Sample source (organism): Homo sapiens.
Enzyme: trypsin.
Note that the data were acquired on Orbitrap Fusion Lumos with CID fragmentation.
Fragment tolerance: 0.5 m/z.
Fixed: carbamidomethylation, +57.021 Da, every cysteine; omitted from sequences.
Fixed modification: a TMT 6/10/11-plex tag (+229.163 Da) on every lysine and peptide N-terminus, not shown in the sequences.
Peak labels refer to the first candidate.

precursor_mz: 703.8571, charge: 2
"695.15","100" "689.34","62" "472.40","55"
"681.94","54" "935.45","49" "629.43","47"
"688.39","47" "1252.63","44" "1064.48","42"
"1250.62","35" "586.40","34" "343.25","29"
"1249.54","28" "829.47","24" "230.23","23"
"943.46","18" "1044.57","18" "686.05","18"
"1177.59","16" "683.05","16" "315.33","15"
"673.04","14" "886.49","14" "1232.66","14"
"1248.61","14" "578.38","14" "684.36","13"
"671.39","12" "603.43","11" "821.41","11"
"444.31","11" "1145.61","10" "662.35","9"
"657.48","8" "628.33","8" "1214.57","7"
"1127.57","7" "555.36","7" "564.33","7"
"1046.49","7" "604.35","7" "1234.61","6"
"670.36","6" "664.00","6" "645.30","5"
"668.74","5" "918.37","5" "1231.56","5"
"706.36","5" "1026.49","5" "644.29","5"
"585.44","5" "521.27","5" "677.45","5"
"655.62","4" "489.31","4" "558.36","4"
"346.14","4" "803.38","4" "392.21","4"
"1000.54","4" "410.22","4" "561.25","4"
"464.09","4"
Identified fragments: {"521.27": "y(5)+", "578.38": "y(6)+ +G", "706.36": "y(7)+ +Q", "821.41": "y(8)+ +D", "935.45": "y(9)+ +N", "1064.48": "y(10)+ +E", "343.25": "b(1)+ +L", "472.40": "b(2)+ +E", "586.40": "b(3)+ +N", "829.47": "b(5)+ +DQ", "886.49": "b(6)+ +G", "943.46": "b(7)+ +G", "1044.57": "b(8)+ +T", "1145.61": "b(9)+ +T", "1232.66": "b(10)+ +S", "346.14": "y(3)-NH3+", "561.25": "y(6)-NH3+", "689.34": "y(7)-NH3+", "803.38": "y(8)-H2O+", "918.37": "y(9)-NH3+", "1046.49": "y(10)-H2O+", "684.36": "b(4)-NH3+", "1026.49": "b(8)-H2O+", "1127.57": "b(9)-H2O+", "1214.57": "b(10)-H2O+", "315.33": "a(1)+", "444.31": "a(2)+", "558.36": "a(3)+", "695.15": "precursor-H2O++"}
Proposed sequence: LENDQGGTTSR
Confidence in the match: very high, 99%
Not ruled out: -
Modifications: only the fixed ones
Formula: C53[13C]4H96N17[15N]O23
Calculated mass: 1405.7000 Da
Precursor mass error: -0.3 ppm
Bonds covered: 10 of 10
Species: Homo sapiens